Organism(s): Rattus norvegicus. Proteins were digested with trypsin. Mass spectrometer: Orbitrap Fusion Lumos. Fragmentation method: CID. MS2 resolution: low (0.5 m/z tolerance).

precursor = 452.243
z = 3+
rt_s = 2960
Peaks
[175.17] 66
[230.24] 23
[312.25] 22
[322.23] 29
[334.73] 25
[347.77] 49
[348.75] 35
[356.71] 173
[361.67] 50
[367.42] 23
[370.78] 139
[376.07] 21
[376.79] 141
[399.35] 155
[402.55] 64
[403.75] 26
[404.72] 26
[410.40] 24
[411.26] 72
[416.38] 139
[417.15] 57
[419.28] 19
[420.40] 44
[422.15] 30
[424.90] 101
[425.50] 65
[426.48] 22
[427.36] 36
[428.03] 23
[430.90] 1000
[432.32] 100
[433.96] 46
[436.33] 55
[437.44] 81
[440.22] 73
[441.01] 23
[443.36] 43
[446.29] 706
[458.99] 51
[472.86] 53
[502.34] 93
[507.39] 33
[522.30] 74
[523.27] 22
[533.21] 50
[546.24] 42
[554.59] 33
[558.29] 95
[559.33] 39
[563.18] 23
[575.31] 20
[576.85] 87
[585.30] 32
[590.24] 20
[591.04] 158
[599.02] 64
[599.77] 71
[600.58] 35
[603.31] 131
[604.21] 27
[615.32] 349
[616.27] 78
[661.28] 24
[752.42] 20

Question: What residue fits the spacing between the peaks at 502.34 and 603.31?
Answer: Spacing 100.97 -> threonine (T), residue mass 101.05.

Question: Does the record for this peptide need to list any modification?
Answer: Yes: a TMT 6/10/11-plex tag on the N-terminus.

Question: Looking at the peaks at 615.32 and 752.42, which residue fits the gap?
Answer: Difference 137.10, in line with histidine (H) (residue mass 137.06).

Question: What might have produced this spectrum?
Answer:
1. [+229.1629]-SGQTHGFVHR (prob. 99%)

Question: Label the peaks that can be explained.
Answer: 175.17 is y1; 312.25 is y2; 411.26 is y3; 558.29 is y4; 615.32 is y5; 752.42 is y6; 376.79 is y6^2+; 502.34 is b3; 603.31 is b4; 370.78 is b5^2+; 399.35 is b6^2+; 522.30 is b8^2+; 591.04 is b9^2+; 585.30 is b4-H2O; 446.29 is precursor-H2O^3+; 559.33 is y4 isotope; 604.21 is b4 isotope; 616.27 is y5 isotope

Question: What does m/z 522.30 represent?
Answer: m/z 522.30 = b8^2+; the first 8 residues (SGQTHGFV), charge 2+.

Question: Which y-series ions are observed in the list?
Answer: y1, y2, y3, y4, y5 and y6.

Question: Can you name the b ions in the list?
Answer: b3, b4, b5, b6, b8 and b9.

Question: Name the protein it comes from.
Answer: Carboxymethylenebutenolidase homolog (Cmbl, Q7TP52), residues 208 to 217.